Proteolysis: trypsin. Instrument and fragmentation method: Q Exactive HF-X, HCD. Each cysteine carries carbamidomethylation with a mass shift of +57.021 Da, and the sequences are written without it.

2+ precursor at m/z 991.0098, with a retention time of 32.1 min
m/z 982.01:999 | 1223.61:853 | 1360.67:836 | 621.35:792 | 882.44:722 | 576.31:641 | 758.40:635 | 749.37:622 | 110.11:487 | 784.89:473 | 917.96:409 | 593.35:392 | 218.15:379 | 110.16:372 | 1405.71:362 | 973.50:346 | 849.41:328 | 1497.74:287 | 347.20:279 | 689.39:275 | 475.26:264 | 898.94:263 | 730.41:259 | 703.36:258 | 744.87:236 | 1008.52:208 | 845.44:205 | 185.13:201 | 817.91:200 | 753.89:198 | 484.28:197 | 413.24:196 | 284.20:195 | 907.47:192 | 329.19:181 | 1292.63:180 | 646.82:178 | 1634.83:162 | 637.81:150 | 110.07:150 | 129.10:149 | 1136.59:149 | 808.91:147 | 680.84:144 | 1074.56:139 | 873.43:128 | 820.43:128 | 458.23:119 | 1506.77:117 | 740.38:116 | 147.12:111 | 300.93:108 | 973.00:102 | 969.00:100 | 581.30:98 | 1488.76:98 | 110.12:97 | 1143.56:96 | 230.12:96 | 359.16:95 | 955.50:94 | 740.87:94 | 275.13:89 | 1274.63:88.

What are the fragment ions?
147.12 (y1 +K) | 218.15 (y2 +A) | 347.20 (y3 +E) | 475.26 (y4 +Q) | 576.31 (y5 +T) | 689.39 (y6 +L) | 820.43 (y7 +M) | 907.47 (y8 +S) | 1008.52 (y9 +T) | 1136.59 (y10 +Q) | 1223.61 (y11 +S) | 1360.67 (y12 +H) | 680.84 (y12 2+) | 1497.74 (y13 +H) | 749.37 (y13 2+) | 784.89 (y14 2+ +A) | 849.41 (y15 2+ +E) | 898.94 (y16 2+ +V) | 955.50 (y17 2+ +L) | 185.13 (b2 +AL) | 284.20 (b3 +V) | 413.24 (b4 +E) | 484.28 (b5 +A) | 621.35 (b6 +H) | 758.40 (b7 +H) | 845.44 (b8 +S) | 973.50 (b9 +Q) | 1074.56 (b10 +T) | 581.30 (b11 2+ +S) | 1292.63 (b12 +M) | 646.82 (b12 2+) | 1405.71 (b13 +L) | 703.36 (b13 2+) | 1506.77 (b14 +T) | 753.89 (b14 2+) | 1634.83 (b15 +Q) | 817.91 (b15 2+) | 882.44 (b16 2+ +E) | 917.96 (b17 2+ +A) | 129.10 (y1-H2O) | 329.19 (y3-H2O) | 458.23 (y4-NH3) | 1143.56 (b11-H2O) | 637.81 (b12-H2O 2+) | 1488.76 (b14-H2O) | 744.87 (b14-H2O 2+) | 808.91 (b15-H2O 2+) | 873.43 (b16-H2O 2+) | 593.35 (a6) | 730.41 (a7) | 982.01 (prec-H2O 2+) | 230.12 (QT internal) | 275.13 (HH internal) | 359.16 (TQE internal) | 110.07 (immonium H)

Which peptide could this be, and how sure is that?
ALVEAHHSQTSMLTQEAK 0.99

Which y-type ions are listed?
y1, y2, y3, y4, y5, y6, y7, y8, y9, y10, y11, y12, y13, y14, y15, y16 and y17.

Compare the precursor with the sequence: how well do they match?
The error is +15.9 ppm, given a calculated m/z of 990.9940.

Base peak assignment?
The m/z 982.01 peak is prec-H2O 2+, meaning the whole peptide after loss of water.

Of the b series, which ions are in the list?
b2, b3, b4, b5, b6, b7, b8, b9, b10, b11, b12, b13, b14, b15, b16 and b17.